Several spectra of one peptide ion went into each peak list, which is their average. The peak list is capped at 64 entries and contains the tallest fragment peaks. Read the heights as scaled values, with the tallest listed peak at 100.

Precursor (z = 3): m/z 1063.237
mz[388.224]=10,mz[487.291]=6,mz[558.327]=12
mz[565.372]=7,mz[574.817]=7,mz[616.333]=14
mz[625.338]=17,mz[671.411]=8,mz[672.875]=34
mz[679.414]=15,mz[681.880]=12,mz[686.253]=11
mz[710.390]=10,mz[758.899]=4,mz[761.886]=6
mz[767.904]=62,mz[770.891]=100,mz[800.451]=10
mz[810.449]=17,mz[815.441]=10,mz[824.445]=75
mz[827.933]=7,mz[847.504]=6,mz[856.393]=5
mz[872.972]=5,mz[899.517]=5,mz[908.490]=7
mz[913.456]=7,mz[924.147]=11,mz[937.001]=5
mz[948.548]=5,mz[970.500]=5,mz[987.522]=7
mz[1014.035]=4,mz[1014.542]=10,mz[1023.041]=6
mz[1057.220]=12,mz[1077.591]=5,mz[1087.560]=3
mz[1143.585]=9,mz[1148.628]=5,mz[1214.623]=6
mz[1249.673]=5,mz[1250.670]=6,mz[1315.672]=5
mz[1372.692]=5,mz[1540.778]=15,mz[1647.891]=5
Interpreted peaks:
y4 388.224
y5 487.291
y6 558.327
b5 565.372
b11(2+) 574.817
b12-H2O(2+) 616.333
b12(2+) 625.338
y7 671.411
b13-H2O(2+) 672.875
b6 679.414
b13(2+) 681.880
b14(2+) 710.390
b15-H2O(2+) 758.899
y16-H2O(2+) 761.886
b15(2+) 767.904
y16(2+) 770.891
y8 800.451
b16-H2O(2+) 815.441
b16(2+) 824.445
b8 847.504
b17(2+) 872.972
y9 899.517
b18(2+) 908.490
y19(2+) 913.456
b19(2+) 937.001
b9 948.548
b20(2+) 987.522
b21-H2O(2+) 1014.035
y10 1014.542
b21(2+) 1023.041
precursor-H2O(3+) 1057.220
b10 1077.591
b22(2+) 1087.560
y11 1143.585
b11 1148.628
y12 1214.623
b12 1249.673
b12 iso1 1250.670
y13 1315.672
y14 1372.692
y16 1540.778
b16 1647.891
Leading candidate: RLPVVNPATEATIGDIPAGTAEDVEIAVAAAR
Match confidence: almost certain
Other contenders: nothing close
Modifications: none
Chemical formula: C138H231N39O47
Intensity explained: 91%
Bonds covered: 23 of 31
Protein match: Aminoaldehyde dehydrogenase 2 (AMADH2, C6KEM4)
Protein positions: 26-57
Species: Zea mays
Order taken from the database: R1-V5, P7-A8, A29-R32

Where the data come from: This one is from Zea mays. The spectra were recorded with CID fragmentation.